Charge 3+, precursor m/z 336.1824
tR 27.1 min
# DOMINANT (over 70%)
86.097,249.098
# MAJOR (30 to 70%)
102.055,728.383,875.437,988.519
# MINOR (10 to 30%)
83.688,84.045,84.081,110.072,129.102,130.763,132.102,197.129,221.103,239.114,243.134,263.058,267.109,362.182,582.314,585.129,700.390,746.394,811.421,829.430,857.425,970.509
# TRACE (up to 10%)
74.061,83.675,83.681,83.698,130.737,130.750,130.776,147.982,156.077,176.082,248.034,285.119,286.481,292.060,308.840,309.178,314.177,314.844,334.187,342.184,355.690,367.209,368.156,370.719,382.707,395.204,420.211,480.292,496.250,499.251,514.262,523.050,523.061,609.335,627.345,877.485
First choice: EHIKTHEL (very strong, 99%)
Calculated mass: 1005.5243 Da
Precursor mass error: +1.0 ppm
Matched intensity: 58%
Cleavages seen: 7 of 7
Protein match: Tyrosine-protein kinase CSK (CSK, P41240)
Location: 441-448
Organism: Homo sapiens
Fragment annotation:
imm. T: 74.061
imm. E-18: 84.045
imm. K-17: 84.081
imm. L/I: 86.097
a1: 102.055
imm. H: 110.072
y1: 132.102
a2: 239.114
y2-18: 243.134
b2-18: 249.098
b2: 267.109
y5^2: 314.177
b3-18: 362.182
internal-KTH: 367.209
internal-THE: 368.156
y6^2: 370.719
internal-HIKT: 480.292
internal-KTHE: 496.250
y4: 499.251
b5: 609.335
y5: 627.345
b6-18: 728.383
b6: 746.394
b7-18: 857.425
b7: 875.437
y7: 877.485

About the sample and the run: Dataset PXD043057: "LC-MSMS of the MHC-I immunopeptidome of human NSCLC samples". This one is from Homo sapiens. The sample: material: lung tumor tissue; clinical group: non-small cell lung carcinoma; extract: MHC class I immunoprecipitation (W6/32), eluted peptides. There was no protease digestion in this experiment. Measurements were performed with orbitrap as the instrument.